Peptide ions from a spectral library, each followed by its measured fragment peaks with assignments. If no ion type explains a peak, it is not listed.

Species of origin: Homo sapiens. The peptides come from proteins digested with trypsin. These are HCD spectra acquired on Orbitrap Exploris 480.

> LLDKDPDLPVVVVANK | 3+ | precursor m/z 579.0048
910.488=64 (b8)
825.526=27 (y8)
797.405=45 (b7)
728.468=23 (y7)
629.397=68 (y6)
585.323=26 (b5)
530.332=32 (y5)
431.261=30 (y4)
413.266=19 (y8^2+)
395.265=19 (PVVV internal)
359.157=10 (DKD internal)
332.194=28 (y3)
328.115=10 (DPD internal)
298.212=14 (VVV internal)
296.197=16 (PVV internal)
261.155=26 (y2)
244.130=20 (y2-NH3)
199.180=34 (a2)
199.145=19 (VV internal)
197.128=44 (PV internal)
171.150=12 (VV-CO internal)
169.134=51 (PV-CO internal)
147.113=22 (y1)
130.087=14 (y1-NH3)
129.102=100 (y1-H2O)
Reliability: secure, 99%

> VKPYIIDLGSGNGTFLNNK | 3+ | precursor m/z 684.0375
1108.533=10 (y11)
1091.510=7 (y11-NH3)
1090.533=5 (y11-H2O)
964.484=10 (y9)
947.453=5 (y9-NH3)
907.469=8 (y8)
829.481=16 (b7)
793.417=17 (y7)
736.396=7 (y6)
635.351=23 (y5)
602.317=25 (y12-H2O^2+)
488.283=18 (b4)
487.294=6 (PYII internal)
375.200=25 (y3)
374.208=23 (PYI internal)
358.171=6 (y3-NH3)
261.157=12 (y2)
261.124=30 (PY internal)
233.129=14 (PY-CO internal)
229.118=8 (ID internal)
228.171=11 (b2)
201.123=11 (ID-CO internal)
147.113=7 (y1)
145.061=5 (GS internal)
136.075=6 (immonium Y)
129.102=100 (y1-H2O)
120.081=17 (immonium F)
Reliability: secure, 99%

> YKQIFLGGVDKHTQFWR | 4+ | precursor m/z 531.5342
874.430=42 (y6)
737.371=30 (y5)
722.375=19 (y12^2+)
680.378=16 (b5)
665.835=56 (y11^2+)
657.324=15 (y11-NH3^2+)
656.829=11 (y11-H2O^2+)
637.322=12 (y10^2+)
636.324=11 (y4)
559.281=13 (y8^2+)
508.265=12 (y3)
501.766=9 (y7^2+)
437.721=13 (y6^2+)
428.715=10 (y6-H2O^2+)
420.221=10 (b3)
244.130=11 (DK internal)
175.119=25 (y1)
159.091=30 (immonium W)
136.076=42 (immonium Y)
120.081=100 (immonium F)
Reliability: secure, 99%